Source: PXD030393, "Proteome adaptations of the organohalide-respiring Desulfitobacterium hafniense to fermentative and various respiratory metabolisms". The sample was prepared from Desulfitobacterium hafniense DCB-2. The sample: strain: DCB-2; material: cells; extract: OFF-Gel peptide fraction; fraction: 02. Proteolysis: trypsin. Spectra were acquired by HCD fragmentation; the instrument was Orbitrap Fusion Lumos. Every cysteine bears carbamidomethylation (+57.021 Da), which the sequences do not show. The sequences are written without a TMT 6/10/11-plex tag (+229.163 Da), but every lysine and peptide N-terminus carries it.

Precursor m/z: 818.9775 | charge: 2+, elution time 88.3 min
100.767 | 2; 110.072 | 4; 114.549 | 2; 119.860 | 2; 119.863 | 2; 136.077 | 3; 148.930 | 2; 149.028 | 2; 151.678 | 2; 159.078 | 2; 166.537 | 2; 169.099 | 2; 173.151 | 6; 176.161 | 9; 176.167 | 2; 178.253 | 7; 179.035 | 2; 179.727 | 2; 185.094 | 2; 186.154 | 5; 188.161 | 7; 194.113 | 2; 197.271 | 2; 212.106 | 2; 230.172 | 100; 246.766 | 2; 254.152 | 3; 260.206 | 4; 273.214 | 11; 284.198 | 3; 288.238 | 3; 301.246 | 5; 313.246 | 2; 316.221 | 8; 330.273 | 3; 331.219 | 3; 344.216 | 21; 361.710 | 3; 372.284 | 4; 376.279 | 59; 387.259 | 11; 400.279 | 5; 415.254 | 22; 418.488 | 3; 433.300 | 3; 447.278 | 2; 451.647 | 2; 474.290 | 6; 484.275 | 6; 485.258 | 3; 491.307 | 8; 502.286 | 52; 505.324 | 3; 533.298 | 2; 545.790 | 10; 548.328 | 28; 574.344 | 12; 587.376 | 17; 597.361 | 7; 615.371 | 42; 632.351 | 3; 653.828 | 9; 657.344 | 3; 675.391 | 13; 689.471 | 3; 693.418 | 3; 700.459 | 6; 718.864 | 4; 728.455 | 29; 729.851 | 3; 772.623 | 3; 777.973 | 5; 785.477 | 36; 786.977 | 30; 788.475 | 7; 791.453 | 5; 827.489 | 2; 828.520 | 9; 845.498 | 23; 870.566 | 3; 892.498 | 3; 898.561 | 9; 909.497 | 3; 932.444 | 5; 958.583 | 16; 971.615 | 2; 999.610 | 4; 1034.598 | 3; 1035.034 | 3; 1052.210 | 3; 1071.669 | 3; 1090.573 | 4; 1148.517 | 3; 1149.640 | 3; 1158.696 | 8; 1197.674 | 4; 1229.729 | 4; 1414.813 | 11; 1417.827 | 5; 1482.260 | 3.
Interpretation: NASLIGLTM(+15.99)DK
Confidence: 0.99
Alternatives: none in contention
Mods: oxidation on M9 | Theoretical neutral mass: 1635.9271 Da | Error: +8.1 ppm | Explained intensity: 67% | Bonds covered: 10 of 10 | Protein: Dihydropteroate synthase DHPS (Dhaf_2792, B8FX97) | Organism: Desulfitobacterium hafniense | Neutral mass: 1635.940 Da | Termini: one end was not made by the enzyme | Order not shown by the fragments: none
Fragment annotation:
230.172 cleaved tag
284.198 int. LIG
316.221 a1
344.216 b1
376.279 y1
387.259 a2
415.254 b2
474.290 a3
484.275 b3-H2O
485.258 b3-NH3
491.307 y2
502.286 b3
574.344 y3-CH4SO
587.376 a4
597.361 b4-H2O
615.371 b4
675.391 y4-CH4SO
700.459 a5
728.455 b5
785.477 b6
786.977 prec-CH4SO 2+
788.475 y5-CH4SO
845.498 y6-CH4SO
870.566 a7
898.561 b7
909.497 y6
958.583 y7-CH4SO
971.615 a8
999.610 b8
1071.669 y8-CH4SO
1158.696 y9-CH4SO
1197.674 b10-CH4SO